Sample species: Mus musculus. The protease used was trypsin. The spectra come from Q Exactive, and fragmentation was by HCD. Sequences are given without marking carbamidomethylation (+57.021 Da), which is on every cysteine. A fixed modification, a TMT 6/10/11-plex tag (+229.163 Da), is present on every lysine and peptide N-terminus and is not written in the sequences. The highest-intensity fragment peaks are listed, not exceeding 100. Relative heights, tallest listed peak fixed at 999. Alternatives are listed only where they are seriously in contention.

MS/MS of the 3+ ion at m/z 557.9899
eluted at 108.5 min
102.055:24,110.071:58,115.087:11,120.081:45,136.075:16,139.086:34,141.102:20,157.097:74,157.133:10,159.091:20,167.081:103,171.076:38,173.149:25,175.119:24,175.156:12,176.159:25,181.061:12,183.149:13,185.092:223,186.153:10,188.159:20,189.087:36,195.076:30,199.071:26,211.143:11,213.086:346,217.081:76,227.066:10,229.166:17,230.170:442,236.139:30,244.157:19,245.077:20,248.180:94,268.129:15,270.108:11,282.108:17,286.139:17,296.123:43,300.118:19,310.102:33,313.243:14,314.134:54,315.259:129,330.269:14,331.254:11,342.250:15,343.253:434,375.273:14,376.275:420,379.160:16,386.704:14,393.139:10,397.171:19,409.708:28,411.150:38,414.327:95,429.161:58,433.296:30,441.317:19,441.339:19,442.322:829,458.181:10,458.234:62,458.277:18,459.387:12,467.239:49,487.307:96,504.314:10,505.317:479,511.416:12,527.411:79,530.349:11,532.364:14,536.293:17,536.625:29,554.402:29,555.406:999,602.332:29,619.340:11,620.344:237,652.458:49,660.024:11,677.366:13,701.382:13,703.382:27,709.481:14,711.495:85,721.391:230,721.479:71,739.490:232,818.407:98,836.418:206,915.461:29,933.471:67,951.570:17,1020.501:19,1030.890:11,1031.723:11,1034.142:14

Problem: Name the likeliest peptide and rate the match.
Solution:
#1 LVLPSPDTDEK (almost certain, 99%)

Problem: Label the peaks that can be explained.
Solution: 102.055 imm E | 157.097 internal PS-CO | 167.081 internal PS-H2O | 183.149 internal LP-CO | 185.092 internal PS | 189.087 internal DT-CO | 199.071 internal DT-H2O | 211.143 internal LP | 213.086 internal PD | 217.081 internal DT | 227.066 internal DE-H2O | 230.170 tag ion | 244.157 y2-H2O(2+) | 245.077 internal DE | 282.108 internal SPD-H2O | 296.123 internal PDT-H2O | 300.118 internal SPD | 314.134 internal PDT | 315.259 a1 | 343.253 b1 | 376.275 y1 | 397.171 internal PSPD | 409.708 y5-H2O(2+) | 414.327 a2 | 429.161 internal PDTD | 442.322 b2 | 458.234 y6-H2O(2+) | 467.239 y6(2+) | 487.307 y2-H2O | 505.317 y2 | 527.411 a3 | 555.406 b3 | 602.332 y3-H2O | 620.344 y3 | 652.458 b4 | 703.382 y4-H2O | 711.495 a5 | 721.391 y4 | 721.479 b5-H2O | 739.490 b5 | 818.407 y5-H2O | 836.418 y5 | 915.461 y6-H2O | 933.471 y6 | 951.570 b7 | 1020.501 y7

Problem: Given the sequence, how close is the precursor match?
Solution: Referenced to the computed m/z of 557.9905, the error is -1.1 ppm.

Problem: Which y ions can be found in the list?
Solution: y1, y2, y3, y4, y5, y6 and y7.

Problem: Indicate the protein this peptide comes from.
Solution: Stalled ribosome sensor GCN1 (Gcn1, E9PVA8), residues 1111 to 1121.

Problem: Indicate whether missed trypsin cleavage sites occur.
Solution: No.